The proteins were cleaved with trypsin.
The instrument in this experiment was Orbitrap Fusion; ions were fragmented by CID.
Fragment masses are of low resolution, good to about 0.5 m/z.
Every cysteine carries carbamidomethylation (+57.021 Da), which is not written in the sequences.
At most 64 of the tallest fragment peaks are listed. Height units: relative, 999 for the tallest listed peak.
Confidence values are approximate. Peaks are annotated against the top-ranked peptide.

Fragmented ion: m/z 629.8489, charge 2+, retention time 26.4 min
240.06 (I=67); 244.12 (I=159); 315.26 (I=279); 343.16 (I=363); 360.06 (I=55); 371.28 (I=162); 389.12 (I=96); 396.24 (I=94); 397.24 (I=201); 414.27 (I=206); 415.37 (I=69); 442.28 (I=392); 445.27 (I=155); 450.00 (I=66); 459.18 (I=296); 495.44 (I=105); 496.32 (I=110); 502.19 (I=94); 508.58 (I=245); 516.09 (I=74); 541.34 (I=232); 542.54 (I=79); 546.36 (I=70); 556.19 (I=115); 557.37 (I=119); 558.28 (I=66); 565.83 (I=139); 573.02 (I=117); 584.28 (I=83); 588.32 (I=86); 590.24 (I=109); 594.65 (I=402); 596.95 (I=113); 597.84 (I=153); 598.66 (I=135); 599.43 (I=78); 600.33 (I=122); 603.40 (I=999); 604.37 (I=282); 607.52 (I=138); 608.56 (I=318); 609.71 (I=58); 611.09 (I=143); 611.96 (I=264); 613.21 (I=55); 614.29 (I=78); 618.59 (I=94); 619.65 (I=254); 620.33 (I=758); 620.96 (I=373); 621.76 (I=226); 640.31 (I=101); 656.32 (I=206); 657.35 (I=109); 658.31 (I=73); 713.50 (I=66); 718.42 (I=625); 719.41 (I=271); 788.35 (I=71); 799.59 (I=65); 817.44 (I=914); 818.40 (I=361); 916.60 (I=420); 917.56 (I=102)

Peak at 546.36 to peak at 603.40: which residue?
The gap comes to 57.04. The residue that fits is glycine (G), residue mass 57.02.

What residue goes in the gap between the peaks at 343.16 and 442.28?
Taking the difference yields 99.12, in agreement with valine (V), residue mass 99.07.

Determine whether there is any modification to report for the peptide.
No.

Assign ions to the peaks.
603.40 is y6; 817.44 is y8; 718.42 is y7; 916.60 is y9; 594.65 is y12²⁺; 442.28 is b5; 620.96 is precursor-H2O²⁺; 343.16 is b4; 818.40 is y8 isotope; 604.37 is y6 isotope; 315.26 is a4; 719.41 is y7 isotope; 541.34 is b6; 656.32 is b7; 414.27 is a5; 244.12 is b3; 565.83 is y11²⁺; 657.35 is b7 isotope; 917.56 is y9 isotope; 542.54 is b6 isotope; 546.36 is y5; 713.50 is b8; 799.59 is y8-H2O

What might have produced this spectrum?
AGDVVVDGSVRGK (0.99)

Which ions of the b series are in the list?
b3, b4, b5, b6, b7 and b8.